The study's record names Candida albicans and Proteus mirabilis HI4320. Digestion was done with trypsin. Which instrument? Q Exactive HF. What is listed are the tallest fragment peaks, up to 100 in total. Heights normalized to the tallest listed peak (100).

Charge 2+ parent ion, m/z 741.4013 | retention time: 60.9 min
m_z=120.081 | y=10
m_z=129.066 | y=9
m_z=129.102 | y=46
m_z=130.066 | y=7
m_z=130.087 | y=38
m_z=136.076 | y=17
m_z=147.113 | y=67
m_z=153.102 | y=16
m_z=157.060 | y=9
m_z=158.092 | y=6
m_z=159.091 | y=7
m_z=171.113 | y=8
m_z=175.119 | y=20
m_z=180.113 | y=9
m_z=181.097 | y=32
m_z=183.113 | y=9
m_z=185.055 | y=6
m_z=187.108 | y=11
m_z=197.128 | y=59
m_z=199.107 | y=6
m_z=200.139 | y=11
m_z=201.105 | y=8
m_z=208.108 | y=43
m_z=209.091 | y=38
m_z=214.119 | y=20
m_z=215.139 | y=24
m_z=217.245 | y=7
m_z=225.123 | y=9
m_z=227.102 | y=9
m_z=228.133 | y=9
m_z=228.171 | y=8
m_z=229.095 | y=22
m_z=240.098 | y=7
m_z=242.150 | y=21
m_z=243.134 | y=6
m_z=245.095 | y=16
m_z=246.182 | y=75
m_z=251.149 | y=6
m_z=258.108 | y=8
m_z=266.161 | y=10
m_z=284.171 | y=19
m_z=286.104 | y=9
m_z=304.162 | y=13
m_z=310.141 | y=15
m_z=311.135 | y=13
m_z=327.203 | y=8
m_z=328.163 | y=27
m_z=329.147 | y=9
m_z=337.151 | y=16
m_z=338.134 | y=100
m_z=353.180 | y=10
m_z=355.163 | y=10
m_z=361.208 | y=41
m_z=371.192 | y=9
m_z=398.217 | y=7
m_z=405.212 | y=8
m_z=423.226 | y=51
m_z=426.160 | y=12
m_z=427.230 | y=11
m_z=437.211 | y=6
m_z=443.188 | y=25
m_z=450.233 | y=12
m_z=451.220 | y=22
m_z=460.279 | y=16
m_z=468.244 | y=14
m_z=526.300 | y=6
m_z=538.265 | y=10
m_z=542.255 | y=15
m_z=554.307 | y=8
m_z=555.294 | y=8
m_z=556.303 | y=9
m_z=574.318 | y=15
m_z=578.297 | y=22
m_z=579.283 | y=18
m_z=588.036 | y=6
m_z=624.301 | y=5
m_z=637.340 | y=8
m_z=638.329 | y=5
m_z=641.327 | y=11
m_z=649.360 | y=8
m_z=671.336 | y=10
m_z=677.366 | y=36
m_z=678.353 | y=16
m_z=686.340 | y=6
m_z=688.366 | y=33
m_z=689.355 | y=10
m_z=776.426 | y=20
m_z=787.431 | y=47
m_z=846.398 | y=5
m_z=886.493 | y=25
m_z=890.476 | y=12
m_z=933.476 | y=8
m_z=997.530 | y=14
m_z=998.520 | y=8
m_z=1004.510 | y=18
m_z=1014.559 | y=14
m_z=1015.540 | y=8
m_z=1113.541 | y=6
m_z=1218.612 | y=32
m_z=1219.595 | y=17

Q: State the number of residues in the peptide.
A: Length: 13 residues.

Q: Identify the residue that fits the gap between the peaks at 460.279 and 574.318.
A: The separation is 114.039, consistent with asparagine (N) at residue mass 114.043.

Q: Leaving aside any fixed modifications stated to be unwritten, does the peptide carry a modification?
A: No, none to report.

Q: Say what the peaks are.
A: y1-H2O = 129.102 | y1-NH3 = 130.087 | y1 = 147.113 | internal PE-CO = 199.107 | internal QV-CO = 200.139 | b2-H2O = 208.108 | b2-NH3 = 209.091 | internal VN = 214.119 | internal EI-CO = 215.139 | internal EI-H2O = 225.123 | internal PE = 227.102 | internal QV = 228.133 | y2-H2O = 228.171 | internal NN = 229.095 | internal IQ = 242.150 | internal EI = 243.134 | y2 = 246.182 | internal QVV = 327.203 | internal VNN = 328.163 | internal NVD = 329.147 | b3-H2O = 337.151 | b3-NH3 = 338.134 | internal EIQ-H2O = 353.180 | b3 = 355.163 | y3 = 361.208 | internal EIQ = 371.192 | internal VVNN = 427.230 | internal NNVD = 443.188 | b4-H2O = 450.233 | b4-NH3 = 451.220 | y4 = 460.279 | b4 = 468.244 | y5-H2O = 556.303 | y5 = 574.318 | b5-H2O = 578.297 | b5-NH3 = 579.283 | y6-NH3 = 671.336 | y12++ = 677.366 | b6-NH3 = 678.353 | y6 = 688.366 | b7-H2O = 776.426 | y7 = 787.431 | y8 = 886.493 | b8-H2O = 890.476 | y9-NH3 = 997.530 | b9-H2O = 1004.510 | y9 = 1014.559 | b11-H2O = 1218.612 | b11-NH3 = 1219.595

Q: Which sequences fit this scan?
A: QPEIQVVNNVDVK (confidence 99%)

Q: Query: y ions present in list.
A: y1, y2, y3, y4, y5, y6, y7, y8, y9 and y12.

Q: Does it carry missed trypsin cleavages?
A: None.

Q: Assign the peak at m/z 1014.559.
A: For m/z 1014.559, the assignment is y9: the last 9 residues (QVVNNVDVK), charge 1+.

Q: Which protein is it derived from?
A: Malonyl CoA-acyl carrier protein transacylase (fabD, B4ETC8, Proteus mirabilis), residues 223 to 235.